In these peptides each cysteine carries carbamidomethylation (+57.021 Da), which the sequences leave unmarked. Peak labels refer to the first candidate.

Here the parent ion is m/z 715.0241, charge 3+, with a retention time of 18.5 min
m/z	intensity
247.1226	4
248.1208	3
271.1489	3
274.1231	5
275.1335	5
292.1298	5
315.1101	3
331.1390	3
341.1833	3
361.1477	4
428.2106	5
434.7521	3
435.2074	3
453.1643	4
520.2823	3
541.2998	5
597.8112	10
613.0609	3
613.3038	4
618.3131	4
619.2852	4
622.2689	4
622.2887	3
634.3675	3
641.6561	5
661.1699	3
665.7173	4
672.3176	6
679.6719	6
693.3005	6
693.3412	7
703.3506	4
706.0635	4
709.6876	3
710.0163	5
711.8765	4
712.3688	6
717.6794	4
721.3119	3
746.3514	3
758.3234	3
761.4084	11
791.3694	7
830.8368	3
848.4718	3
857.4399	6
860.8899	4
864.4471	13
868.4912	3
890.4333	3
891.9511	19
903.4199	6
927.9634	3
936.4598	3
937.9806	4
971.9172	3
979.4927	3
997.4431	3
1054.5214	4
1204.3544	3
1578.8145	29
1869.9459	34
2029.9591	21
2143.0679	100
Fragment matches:
274.1231  b2
292.1298  internal-SGF
361.1477  b3
434.7521  y8²⁺
597.8112  y11²⁺
622.2689  b6
703.3506  y13-NH3²⁺
711.8765  y13²⁺
761.4084  y14²⁺
868.4912  y8
891.9511  y17²⁺
1578.8145  y15
1869.9459  y18
2029.9591  y19
Peptide candidates: {"LCSGFGVVENPDHVIGSSLR": "85%", "none of these": "15%"}
Elemental formula: C92H147N27O30S; Precursor error: -1.1 ppm; Share of listed intensity explained: 34%; Bonds covered: 8 of 19; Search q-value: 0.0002

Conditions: Species: Akkermansia muciniphila ATCC BAA-835. Recorded for this sample: strain: ATCC BAA-835; treatment: monoculture; medium: BHI base medium; material: cell pellet; time: 24 h. The digest was prepared with trypsin. Recorded on timsTOF Pro.